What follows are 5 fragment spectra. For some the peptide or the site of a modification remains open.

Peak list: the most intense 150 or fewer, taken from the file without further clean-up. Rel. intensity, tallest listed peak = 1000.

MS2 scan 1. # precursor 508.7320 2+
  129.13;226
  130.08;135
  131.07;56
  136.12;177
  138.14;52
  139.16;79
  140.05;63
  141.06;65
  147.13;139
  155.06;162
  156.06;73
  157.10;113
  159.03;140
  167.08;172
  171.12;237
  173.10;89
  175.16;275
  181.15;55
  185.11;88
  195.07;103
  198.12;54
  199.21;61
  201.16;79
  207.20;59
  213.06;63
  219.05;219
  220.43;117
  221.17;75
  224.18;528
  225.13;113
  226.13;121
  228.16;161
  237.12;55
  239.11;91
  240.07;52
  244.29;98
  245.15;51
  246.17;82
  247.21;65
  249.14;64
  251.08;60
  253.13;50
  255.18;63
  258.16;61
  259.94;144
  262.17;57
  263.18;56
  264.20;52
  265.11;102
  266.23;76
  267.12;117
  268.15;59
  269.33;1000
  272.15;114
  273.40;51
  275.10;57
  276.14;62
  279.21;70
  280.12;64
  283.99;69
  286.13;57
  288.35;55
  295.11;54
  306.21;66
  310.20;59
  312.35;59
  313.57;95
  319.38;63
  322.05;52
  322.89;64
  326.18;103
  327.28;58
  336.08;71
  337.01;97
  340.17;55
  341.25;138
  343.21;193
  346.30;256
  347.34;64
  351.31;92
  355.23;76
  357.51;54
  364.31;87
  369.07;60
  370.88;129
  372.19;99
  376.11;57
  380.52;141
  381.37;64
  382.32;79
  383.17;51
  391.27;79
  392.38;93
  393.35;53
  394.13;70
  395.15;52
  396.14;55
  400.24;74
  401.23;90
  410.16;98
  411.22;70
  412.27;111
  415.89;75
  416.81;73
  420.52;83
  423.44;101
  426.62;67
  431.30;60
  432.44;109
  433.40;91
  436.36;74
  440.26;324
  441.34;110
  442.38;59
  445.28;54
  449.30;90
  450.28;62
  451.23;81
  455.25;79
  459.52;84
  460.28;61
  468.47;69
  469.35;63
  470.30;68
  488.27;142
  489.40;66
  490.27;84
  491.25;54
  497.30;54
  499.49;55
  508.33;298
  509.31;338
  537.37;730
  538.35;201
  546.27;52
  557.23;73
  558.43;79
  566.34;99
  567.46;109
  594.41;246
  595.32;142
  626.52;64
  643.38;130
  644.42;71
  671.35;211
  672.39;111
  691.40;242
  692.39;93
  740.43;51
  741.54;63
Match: SAS[Phospho]PGPPPAR
Confidence: 95%
Stretches of unproven order: S1-A2
Marked peaks: b2-H2O+ at 141.06, y1-H2O+ at 157.10, b2+ at 159.03, y1+ at 175.16, y2-H2O+ or b3-H3PO4+ at 228.16, y2+ at 246.17, y5++ at 269.33, b3+ or y3-NH3+ at 326.18, y3+ at 343.21, y4+ at 440.26, y4+ isotope at 441.34, y5+ at 537.37, y5+ isotope at 538.35, y6+ at 594.41, y7+ at 691.40, y7+ isotope at 692.39

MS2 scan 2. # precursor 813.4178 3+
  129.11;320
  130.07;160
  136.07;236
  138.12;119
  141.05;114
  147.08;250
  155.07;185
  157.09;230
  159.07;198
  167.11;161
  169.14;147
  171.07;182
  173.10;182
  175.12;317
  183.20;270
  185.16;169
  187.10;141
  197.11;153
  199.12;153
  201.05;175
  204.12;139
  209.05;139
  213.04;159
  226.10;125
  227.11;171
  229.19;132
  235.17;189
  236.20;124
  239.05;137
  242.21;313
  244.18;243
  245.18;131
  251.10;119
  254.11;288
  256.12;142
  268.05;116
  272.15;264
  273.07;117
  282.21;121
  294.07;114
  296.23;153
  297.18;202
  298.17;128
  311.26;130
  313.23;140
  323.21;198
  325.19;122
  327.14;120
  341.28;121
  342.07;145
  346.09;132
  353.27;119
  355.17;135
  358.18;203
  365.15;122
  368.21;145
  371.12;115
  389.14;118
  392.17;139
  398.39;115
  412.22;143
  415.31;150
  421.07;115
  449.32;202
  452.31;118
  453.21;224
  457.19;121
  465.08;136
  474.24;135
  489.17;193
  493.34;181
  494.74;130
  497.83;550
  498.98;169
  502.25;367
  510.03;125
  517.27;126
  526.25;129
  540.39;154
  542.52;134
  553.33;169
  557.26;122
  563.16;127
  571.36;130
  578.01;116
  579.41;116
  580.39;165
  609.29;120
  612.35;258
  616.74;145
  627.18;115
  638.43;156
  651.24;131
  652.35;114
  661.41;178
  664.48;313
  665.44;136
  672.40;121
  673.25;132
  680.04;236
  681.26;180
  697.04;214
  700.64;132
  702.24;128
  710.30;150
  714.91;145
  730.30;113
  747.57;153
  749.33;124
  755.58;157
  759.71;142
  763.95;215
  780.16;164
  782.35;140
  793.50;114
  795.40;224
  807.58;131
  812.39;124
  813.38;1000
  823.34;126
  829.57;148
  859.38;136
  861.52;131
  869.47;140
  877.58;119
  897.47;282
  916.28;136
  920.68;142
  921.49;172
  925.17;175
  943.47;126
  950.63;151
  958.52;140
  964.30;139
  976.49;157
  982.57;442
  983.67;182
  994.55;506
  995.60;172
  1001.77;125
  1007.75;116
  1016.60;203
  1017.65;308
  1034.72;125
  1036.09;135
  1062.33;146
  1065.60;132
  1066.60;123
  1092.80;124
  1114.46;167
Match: LSAVS[Phospho]SRPTTPPVAPPQAVSGPNK
Confidence: 45%
Runners-up: LSAVSS[Phospho]RPTTPPVAPPQAVSGPNK (30%); LSAVSSRPTT[Phospho]PPVAPPQAVSGPNK (15%); LSAVSSRPT[Phospho]TPPVAPPQAVSGPNK (5%)
Marked peaks for the leading candidate: y1-H2O+ at 129.11, y1+ at 147.08, a2+ at 173.10, b2+ at 201.05, a3+ at 244.18, b3-H2O+ at 254.11, b3+ at 272.15, y3+ at 358.18, b4+ at 371.12, y4+ at 415.31, y5+ at 502.25, b11-H3PO4++ at 540.39, y7+ at 672.40, y14++ at 680.04, y17++ at 829.57, y9+ at 897.47, y10-H2O+ at 976.49, y10+ at 994.55, y10+ isotope at 995.60, y20++ at 1034.72, y11+ at 1065.60

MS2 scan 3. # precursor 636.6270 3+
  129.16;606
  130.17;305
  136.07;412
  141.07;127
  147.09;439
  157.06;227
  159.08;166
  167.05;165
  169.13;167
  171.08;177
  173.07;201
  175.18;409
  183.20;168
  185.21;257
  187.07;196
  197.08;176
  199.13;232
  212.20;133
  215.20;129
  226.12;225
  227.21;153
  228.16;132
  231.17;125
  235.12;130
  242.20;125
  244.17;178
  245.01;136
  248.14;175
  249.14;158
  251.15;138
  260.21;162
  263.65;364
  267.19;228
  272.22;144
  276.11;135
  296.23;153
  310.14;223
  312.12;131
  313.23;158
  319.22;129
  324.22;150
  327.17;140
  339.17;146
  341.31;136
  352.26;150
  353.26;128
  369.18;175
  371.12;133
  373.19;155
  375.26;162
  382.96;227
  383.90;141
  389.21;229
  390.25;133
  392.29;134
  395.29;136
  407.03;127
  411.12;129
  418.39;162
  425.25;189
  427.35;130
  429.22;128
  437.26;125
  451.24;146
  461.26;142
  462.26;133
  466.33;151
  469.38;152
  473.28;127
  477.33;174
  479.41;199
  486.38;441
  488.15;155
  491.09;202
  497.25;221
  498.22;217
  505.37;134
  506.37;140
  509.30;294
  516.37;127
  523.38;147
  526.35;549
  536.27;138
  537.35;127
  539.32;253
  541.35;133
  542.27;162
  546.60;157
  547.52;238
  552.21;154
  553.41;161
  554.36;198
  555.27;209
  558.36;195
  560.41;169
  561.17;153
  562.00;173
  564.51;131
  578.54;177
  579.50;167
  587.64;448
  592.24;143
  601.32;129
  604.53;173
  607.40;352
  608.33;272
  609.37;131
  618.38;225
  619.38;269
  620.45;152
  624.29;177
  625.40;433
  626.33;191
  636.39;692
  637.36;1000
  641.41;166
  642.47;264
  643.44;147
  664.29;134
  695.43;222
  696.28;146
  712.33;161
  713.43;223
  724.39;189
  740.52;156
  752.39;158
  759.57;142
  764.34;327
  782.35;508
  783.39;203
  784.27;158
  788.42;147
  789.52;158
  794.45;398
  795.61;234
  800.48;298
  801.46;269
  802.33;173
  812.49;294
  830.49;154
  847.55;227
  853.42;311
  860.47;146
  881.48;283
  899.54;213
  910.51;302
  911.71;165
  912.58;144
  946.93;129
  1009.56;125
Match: HETEESSVVGLSS[Phospho]PELK
Confidence: 85%
Runners-up: HETEESSVVGLS[Phospho]SPELK (10%)
Stretches of unproven order: H1-E2, T3-E4, E5-S6, S12-S13
Marked peaks for the leading candidate: y1+ at 147.09, y2+ at 260.21, b2+ at 267.19, y3+ at 389.21, y4+ at 486.38, b4+ at 497.25, y9++ at 505.37, b6+ at 713.43, y6+ at 740.52, b7+ at 800.48, y7+ at 853.42, b16++ at 881.48, b8+ at 899.54, y8+ at 910.51, y9+ at 1009.56

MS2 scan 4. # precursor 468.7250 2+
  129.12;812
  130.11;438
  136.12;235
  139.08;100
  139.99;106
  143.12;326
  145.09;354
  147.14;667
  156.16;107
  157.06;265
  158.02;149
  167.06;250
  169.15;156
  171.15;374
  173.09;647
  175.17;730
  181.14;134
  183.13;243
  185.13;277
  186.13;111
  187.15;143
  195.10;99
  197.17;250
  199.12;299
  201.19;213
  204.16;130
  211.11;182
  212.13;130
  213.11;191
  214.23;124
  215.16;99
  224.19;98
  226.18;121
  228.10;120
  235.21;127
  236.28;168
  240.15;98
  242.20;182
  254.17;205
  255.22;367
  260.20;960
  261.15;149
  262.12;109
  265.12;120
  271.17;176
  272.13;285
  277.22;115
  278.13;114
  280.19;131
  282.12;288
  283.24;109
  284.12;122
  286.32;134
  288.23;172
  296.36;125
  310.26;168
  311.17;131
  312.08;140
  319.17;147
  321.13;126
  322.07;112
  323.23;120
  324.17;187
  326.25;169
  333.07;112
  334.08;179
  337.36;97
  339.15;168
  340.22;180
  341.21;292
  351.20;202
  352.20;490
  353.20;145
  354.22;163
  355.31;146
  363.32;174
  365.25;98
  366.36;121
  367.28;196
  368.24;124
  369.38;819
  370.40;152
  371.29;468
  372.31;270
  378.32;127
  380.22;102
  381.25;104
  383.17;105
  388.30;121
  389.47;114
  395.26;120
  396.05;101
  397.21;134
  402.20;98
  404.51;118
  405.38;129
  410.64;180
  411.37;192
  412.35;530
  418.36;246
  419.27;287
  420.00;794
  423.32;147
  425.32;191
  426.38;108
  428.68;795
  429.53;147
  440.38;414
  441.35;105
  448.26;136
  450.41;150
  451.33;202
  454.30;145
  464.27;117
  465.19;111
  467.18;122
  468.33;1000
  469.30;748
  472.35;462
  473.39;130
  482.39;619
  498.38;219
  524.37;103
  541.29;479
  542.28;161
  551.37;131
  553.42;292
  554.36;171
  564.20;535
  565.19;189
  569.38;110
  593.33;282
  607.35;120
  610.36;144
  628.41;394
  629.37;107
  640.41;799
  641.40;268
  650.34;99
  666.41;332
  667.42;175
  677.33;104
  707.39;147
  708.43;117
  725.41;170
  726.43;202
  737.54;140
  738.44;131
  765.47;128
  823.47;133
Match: IPSS[Phospho]PDLK
Confidence: 95%
Stretches of unproven order: S3-S4, P5-D6
Marked peaks: y1-H2O+ at 129.12, y1+ at 147.14, a2+ at 183.13, b2+ at 211.11, y2+ at 260.20, b3-H2O+ at 280.19, b4-H3PO4+ at 367.28, y7++ at 412.35, precursor-H3PO4++ at 420.00, b5-H3PO4+ at 464.27, y4+ at 472.35, y4+ isotope at 473.39, y5-H3PO4+ at 541.29, y5-H3PO4+ isotope at 542.28, y6-H3PO4+ at 628.41, y6-H3PO4+ isotope at 629.37, b6+ at 677.33, y7-H3PO4+ at 725.41, y6+ at 726.43, y7+ at 823.47

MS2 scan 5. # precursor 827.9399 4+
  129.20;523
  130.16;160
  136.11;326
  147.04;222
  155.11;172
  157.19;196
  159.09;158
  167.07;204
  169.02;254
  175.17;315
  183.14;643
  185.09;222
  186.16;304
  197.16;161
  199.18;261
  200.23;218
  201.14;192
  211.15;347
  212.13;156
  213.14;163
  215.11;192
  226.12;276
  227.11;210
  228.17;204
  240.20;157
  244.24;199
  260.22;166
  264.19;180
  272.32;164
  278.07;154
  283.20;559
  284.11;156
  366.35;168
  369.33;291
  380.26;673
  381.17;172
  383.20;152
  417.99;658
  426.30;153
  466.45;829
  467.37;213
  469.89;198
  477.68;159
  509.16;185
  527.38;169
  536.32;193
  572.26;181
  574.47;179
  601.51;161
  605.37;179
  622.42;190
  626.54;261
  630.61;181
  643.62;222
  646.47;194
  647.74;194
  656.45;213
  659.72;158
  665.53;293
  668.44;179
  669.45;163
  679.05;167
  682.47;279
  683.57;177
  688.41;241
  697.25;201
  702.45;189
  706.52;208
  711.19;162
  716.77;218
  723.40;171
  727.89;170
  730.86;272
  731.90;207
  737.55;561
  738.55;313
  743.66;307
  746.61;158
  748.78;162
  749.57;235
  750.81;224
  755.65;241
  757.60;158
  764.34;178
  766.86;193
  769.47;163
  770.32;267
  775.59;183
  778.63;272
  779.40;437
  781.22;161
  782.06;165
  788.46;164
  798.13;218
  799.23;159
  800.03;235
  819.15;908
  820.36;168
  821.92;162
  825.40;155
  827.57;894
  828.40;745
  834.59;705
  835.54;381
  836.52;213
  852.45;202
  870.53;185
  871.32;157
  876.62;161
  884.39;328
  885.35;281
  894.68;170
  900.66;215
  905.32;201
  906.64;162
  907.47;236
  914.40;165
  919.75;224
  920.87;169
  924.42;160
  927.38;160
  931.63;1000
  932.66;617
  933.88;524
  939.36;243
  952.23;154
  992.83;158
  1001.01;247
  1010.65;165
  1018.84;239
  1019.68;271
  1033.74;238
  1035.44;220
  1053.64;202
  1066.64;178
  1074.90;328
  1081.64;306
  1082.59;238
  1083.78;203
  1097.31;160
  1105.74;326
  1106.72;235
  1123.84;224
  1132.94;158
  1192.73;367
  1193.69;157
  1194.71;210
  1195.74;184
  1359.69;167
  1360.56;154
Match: LPPGKPGVGDVSRPFS[Phospho]PPIHSSSPPPIAPLAR at M+1
Confidence: 85%
Runners-up: LPPGKPGVGDVS[Phospho]RPFSPPIHSSSPPPIAPLAR at M+1 (15%)
Stretches of unproven order: L1-P2, P3-S16, P17-H20, P26-I27, A28-A31
Marked peaks for the leading candidate: y1-H2O+ at 157.19, y1+ at 175.17, a2+ at 183.14, b2+ at 211.15, y8++ at 417.99, y9++ at 466.45, y5+ at 527.38, y7+ at 737.55, y7+ isotope at 738.55, y16++ at 819.15, y8+ at 834.59, y8+ isotope at 835.54, y9+ at 931.63, y9+ isotope at 932.66, y11+ at 1105.74, y11+ isotope at 1106.72, y12+ at 1192.73, y12+ isotope at 1193.69

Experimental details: Sample source (organism): Mus musculus. Instrument | Orbitrap Fusion Lumos. Expect fragment mass errors of up to 0.5 m/z.